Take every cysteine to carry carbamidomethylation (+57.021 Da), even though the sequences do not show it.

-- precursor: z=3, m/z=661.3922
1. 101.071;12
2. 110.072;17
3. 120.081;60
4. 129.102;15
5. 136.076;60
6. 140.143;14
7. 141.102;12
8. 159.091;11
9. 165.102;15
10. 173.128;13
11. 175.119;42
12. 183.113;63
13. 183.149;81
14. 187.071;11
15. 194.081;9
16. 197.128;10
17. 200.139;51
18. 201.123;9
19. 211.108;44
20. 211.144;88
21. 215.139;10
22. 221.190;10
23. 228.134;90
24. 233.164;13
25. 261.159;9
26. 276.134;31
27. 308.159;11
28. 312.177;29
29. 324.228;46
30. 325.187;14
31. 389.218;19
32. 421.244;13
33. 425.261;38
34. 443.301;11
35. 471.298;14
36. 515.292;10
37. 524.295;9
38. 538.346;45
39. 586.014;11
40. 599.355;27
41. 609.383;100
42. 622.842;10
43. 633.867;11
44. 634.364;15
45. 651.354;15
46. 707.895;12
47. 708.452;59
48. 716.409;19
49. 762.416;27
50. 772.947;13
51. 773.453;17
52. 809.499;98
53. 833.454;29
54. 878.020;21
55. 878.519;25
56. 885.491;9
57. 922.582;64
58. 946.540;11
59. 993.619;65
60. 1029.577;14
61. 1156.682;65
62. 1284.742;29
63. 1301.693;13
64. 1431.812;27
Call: LNPLLFQYALTVALLHR - firm, 99%
Modified residues: none; Formula: C95H152N24O22; Calculated monoisotopic mass: 1981.1513 Da; Bond coverage: 15 of 16; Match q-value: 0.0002; Measured neutral mass: 1981.155 Da; Stretches of unproven order: L1-N2
Peak annotations: Imm-Q at 101.071, Imm-H at 110.072, Imm-F at 120.081, Imm-Y at 136.076, int(TV-CO) at 173.128, y_1+ at 175.119, int(TV-H2O) at 183.113, int(PL-CO) at 183.149, int(LT-H2O) at 197.128, a_2+ at 200.139, int(TV) at 201.123, b_2-NH3+ at 211.108, int(PL) at 211.144, int(LT) at 215.139, b_2+ at 228.134, int(LF-CO) at 233.164, int(LF) at 261.159, int(FQ) at 276.134, b_3-NH3+ at 308.159, y_2+ at 312.177, int(PLL) at 324.228, b_3+ at 325.187, int(LFQ) at 389.218, b_4-NH3+ at 421.244, y_3+ at 425.261, int(PLLF) at 471.298, y_4+ at 538.346, int(PLLFQ) at 599.355, y_5+ at 609.383, y_11-H2O++ at 633.867, y_11-NH3++ at 634.364, y_12-NH3++ at 707.895, y_6+ at 708.452, y_12++ at 716.409, int(PLLFQY) at 762.416, y_13++ at 772.947, y_13++ M+1 at 773.453, y_7+ at 809.499, y_15++ at 878.020, y_15++ M+1 at 878.519, y_8+ at 922.582, y_9+ at 993.619, y_10+ at 1156.682, y_11+ at 1284.742, y_12+ at 1431.812

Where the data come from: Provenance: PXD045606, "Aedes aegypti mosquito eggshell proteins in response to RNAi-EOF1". Sample species: Aedes aegypti aegypti. Eggshells enriched by Dounce homogenization and filtration, extracted in 6 M guanidine HCl, ethanol precipitated, run 1 cm into SDS-PAGE gel, in-gel trypsin/LysC digestion, Q Exactive Plus nanoESI LC-MS/MS. Sample details: material: eggshell from mature ovarian follicles; extract: 6 M guanidine hydrochloride extraction, gel band; time: 4 days after blood meal. Proteins were cut into peptides with trypsin. Mass spectrometer: Q Exactive Plus.